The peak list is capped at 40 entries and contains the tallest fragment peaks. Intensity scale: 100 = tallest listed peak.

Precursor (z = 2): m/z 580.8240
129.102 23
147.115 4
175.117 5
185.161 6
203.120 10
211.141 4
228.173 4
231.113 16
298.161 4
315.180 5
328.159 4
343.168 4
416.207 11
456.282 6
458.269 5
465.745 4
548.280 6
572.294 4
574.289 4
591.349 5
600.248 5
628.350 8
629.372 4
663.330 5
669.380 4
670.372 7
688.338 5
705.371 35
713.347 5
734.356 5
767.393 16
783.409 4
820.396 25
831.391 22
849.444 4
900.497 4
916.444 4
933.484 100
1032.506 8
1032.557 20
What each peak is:
175.117 y1 +R
705.371 y6
820.396 y7 +D
933.484 y8 +L
1032.557 y9 +V
228.173 b2 +KV
456.282 b4 +LD
688.338 y6-NH3
916.444 y8-NH3
211.141 b2-NH3
Best candidate: KVLDNLTMAR, probability 99%
Monoisotopic mass: 1159.6383 Da
Error: -4.2 ppm
Matched intensity: 49%
Bond coverage: 5 of 9
From protein: IF rod domain-containing protein (LOC109047310, A0A8C2BDE3)
Protein positions: 187-196
Taxon: Cyprinus carpio
Observed mass: 1159.633 Da
Stretches of unproven order: N5-A9

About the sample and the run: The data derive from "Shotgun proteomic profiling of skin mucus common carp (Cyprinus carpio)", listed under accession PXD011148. Taxon: Cyprinus carpio. Conditions of this sample: material: skin mucus; treatment: non-exposed control; group: non-exposed control. The digesting enzyme was trypsin. Spectra from TripleTOF 5600.